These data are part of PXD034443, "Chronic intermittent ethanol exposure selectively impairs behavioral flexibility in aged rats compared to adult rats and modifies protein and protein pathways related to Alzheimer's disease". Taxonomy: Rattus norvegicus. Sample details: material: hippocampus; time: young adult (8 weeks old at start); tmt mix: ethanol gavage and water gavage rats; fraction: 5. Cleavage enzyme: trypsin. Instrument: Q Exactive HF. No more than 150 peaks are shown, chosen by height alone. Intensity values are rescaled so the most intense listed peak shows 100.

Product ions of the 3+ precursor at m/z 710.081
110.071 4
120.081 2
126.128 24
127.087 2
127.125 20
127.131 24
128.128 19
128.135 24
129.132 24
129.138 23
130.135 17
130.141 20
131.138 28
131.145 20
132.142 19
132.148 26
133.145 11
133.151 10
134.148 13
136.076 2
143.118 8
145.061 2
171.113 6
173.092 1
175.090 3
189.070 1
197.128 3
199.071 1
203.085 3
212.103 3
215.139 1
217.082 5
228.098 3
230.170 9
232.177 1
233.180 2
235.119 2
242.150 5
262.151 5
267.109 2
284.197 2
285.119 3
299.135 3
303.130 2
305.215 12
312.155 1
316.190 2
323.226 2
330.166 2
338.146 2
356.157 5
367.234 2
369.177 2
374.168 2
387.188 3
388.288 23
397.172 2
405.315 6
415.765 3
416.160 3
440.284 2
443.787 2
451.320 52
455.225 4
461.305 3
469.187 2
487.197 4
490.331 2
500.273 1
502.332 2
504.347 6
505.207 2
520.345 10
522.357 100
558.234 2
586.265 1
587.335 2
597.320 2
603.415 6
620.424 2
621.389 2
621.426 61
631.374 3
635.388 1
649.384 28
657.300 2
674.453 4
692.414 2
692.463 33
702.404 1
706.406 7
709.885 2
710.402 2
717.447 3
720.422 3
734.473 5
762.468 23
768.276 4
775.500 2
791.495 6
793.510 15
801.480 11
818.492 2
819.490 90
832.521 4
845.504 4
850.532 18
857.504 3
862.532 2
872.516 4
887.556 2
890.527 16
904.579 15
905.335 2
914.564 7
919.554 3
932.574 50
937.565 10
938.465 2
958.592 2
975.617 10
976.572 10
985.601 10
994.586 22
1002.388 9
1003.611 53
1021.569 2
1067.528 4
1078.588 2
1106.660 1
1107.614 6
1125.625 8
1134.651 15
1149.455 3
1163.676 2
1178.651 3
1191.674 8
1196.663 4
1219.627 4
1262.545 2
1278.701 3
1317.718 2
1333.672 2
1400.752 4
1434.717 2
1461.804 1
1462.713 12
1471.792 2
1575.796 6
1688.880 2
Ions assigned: y1 = 451.320, y2 = 522.357, y3 = 621.426, y4 = 692.463, y5 = 793.510, y6 = 850.532, y7 = 937.565, y8 = 994.586, y9 = 1125.625, y10 = 1196.663, b2 = 520.345, b3 = 649.384, b4 = 762.468, b5 = 819.490, b6 = 932.574, b7 = 1003.611, b8 = 1134.651, b9 = 1191.674, b10 = 1278.701, y2-H2O = 504.347, y3-H2O = 603.415, y4-H2O = 674.453, y5-H2O = 775.500, y6-H2O = 832.521, y7-H2O = 919.554, y8-H2O = 976.572, y9-H2O = 1107.614, y10-H2O = 1178.651, b2-H2O = 502.332, b3-H2O = 631.374, b3-H2O++ = 316.190, b5-H2O = 801.480, b6-H2O = 914.564, b7-H2O = 985.601, b9-H2O++ = 587.335, b11-H2O = 1317.718, a1 = 405.315, a3 = 621.389, a4 = 734.473, a5 = 791.495, a6 = 904.579, a7 = 975.617, a8 = 1106.660, a9 = 1163.676, int IG-CO = 143.118, int GS = 145.061, int IG = 171.113, int TA = 173.092, int AM-CO = 175.090, int MG = 189.070, int SE-H2O = 199.071, int AM = 203.085, int SE = 217.082, int GIA = 242.150, int IGI = 284.197, int GSGT = 303.130, int SEI-H2O = 312.155, int SEI = 330.166, int SEIG = 387.188, intact tag = 305.215, reporter ion = 126.128, reporter ion = 127.125, reporter ion = 127.131, reporter ion = 128.128, reporter ion = 128.135, reporter ion = 129.132, reporter ion = 129.138, reporter ion = 130.135, reporter ion = 130.141, reporter ion = 131.138, reporter ion = 131.145, reporter ion = 132.142, reporter ion = 132.148, reporter ion = 133.145, reporter ion = 133.151, reporter ion = 134.148
Best match: K(tmtpro)SEIGIAMGSGTAVAK(tmtpro)
Confidence: 99%
Other possibilities: n/a
Mods: a TMTpro tag on K1 and a TMTpro tag on K16; Molecular formula: C80[13C]14H164N20[15N]4O28S; Monoisotopic mass: 2127.2219 Da; Explained intensity: 82%; Bonds covered: 14 of 15; Precursor neutral mass: 2127.221 Da